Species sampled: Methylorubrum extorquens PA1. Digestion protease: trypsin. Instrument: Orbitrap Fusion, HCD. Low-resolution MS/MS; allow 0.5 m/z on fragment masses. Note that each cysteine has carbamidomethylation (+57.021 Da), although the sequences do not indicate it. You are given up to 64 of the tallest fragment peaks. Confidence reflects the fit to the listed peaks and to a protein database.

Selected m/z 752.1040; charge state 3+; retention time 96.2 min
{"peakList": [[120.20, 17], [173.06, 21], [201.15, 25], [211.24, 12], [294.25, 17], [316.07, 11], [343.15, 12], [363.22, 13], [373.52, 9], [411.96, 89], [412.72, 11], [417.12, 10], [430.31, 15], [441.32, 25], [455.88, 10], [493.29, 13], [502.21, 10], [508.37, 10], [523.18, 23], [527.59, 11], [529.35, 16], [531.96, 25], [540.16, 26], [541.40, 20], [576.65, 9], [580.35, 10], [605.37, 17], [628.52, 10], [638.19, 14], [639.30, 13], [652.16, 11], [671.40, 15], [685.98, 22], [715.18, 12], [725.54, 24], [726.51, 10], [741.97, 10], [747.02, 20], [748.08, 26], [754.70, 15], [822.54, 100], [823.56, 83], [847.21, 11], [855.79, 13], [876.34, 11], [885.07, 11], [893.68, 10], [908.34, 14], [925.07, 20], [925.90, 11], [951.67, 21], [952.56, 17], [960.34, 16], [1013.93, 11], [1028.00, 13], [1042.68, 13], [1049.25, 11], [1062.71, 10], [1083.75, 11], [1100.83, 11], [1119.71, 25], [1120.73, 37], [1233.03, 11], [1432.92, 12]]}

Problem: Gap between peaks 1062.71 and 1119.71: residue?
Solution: The separation is 57.00, consistent with glycine (G) at residue mass 57.02.

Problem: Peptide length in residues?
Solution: Its length is 22 residues.

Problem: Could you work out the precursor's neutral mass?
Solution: The value is 2253.290 Da, the product of (m/z − 1.00728) and 3.

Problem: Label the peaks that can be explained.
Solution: 430.31 (y4), 529.35 (y5 +V), 628.52 (y6 +V), 725.54 (y7 +P), 822.54 (y8 +P), 411.96 (y8 2+), 951.67 (y9 +E), 715.18 (y21 3+), 441.32 (b4), 1062.71 (b10), 531.96 (b10 2+), 1119.71 (b11 +G), 1432.92 (b14 +LAE), 294.25 (b3-H2O), 580.35 (b6-NH3), 726.51 (y7 13C)

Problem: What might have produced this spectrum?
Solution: {"[Gln->pyro-Glu]-QSIEVGRPLVGLAEPPVVALAR": "99%"}

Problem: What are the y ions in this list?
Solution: y4, y5, y6, y7, y8, y9 and y21.